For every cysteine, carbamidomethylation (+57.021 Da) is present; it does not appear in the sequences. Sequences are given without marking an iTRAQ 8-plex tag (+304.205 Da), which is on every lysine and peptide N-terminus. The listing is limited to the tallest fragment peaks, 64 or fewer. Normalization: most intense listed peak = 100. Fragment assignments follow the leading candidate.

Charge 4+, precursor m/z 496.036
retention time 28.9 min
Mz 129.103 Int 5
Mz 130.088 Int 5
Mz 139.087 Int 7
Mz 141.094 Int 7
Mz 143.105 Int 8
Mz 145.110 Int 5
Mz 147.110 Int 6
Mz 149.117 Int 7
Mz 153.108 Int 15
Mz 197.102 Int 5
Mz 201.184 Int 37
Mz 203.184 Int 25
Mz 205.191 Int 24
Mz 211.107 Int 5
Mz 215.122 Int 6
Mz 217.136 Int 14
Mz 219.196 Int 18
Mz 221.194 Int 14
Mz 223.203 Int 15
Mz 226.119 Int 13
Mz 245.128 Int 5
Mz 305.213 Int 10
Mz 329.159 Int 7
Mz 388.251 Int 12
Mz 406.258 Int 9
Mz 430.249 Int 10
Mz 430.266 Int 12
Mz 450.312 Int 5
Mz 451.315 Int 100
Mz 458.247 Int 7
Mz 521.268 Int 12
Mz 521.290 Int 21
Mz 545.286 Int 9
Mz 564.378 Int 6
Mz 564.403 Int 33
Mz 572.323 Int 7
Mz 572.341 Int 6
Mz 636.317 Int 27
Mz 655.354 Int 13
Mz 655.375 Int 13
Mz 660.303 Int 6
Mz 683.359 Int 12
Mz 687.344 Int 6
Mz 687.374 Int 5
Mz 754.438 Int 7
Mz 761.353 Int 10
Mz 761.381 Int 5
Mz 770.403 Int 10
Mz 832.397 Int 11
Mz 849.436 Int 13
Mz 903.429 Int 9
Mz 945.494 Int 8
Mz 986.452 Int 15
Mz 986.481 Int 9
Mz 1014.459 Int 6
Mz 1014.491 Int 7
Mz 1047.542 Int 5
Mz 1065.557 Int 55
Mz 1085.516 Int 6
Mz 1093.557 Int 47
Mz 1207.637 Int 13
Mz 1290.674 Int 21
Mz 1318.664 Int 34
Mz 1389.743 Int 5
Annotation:
y1+	451.315
a7+	1065.557
b7+	1093.557
b9+	1318.664
y2+	564.403
b3+	636.317
a9+	1290.674
b2+	521.290
b5+	849.436
y8+++	430.266
b5-NH3+	832.397
whole tag	305.213
b1+	406.258
DGR internal	329.159
GRPF internal	458.247
Call: TDDGRPFPQVIK [99%]
Formula: C75[13C]14H145N23[15N]2O25
Share of listed intensity explained: 46%
Bonds covered: 9 of 11
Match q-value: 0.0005
Neutral mass: 1980.115 Da
Order not shown by the fragments: P6-F7, P8-Q9

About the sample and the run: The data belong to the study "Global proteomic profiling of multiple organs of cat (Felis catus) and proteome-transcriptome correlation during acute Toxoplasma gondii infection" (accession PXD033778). organism=Felis catus. Cleaved with trypsin. The experiment used TripleTOF 5600 as its mass spectrometer.